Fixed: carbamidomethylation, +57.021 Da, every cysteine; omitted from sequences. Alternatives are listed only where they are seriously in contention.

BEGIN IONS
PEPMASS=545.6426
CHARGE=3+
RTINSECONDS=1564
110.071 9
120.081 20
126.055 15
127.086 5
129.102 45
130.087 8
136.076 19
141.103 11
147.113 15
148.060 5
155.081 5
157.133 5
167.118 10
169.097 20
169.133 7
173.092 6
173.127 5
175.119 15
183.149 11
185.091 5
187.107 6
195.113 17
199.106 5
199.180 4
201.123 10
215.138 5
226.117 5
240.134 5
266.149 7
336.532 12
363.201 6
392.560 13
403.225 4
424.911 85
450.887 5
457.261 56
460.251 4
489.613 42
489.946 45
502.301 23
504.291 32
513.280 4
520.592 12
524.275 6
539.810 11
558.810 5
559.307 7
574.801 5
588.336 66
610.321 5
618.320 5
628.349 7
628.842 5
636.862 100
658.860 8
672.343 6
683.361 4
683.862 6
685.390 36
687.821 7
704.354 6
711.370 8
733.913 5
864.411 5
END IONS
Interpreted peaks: y1 +R 175.119, y10^2+ 504.291, y11^2+ +A 539.810, y12^2+ +P 588.336, y13^2+ +P 636.862, y14^2+ +P 685.390, y14^3+ 457.261, y15^2+ +P 733.913, y15^3+ 489.613, b2 +PA 169.097, b3 +P 266.149, b4 +P 363.201, b5 +P 460.251, b7 +PA 628.349, a2 141.103, y15^3+ isotope 489.946
Putative peptide: PAPPPPAPPSALPRGGR, probability 0.90
Modifications: none | Formula: C74H119N23O19 | Theoretical neutral mass: 1633.9053 Da | Mass error: +0.4 ppm | Cleavages seen: 7 of 16 | Residues the ladder does not order: P1-A2, P8-G16

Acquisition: The sample: run type: standard. Fragmentation mode: HCD. No biological sample was used; the peptides were synthesised.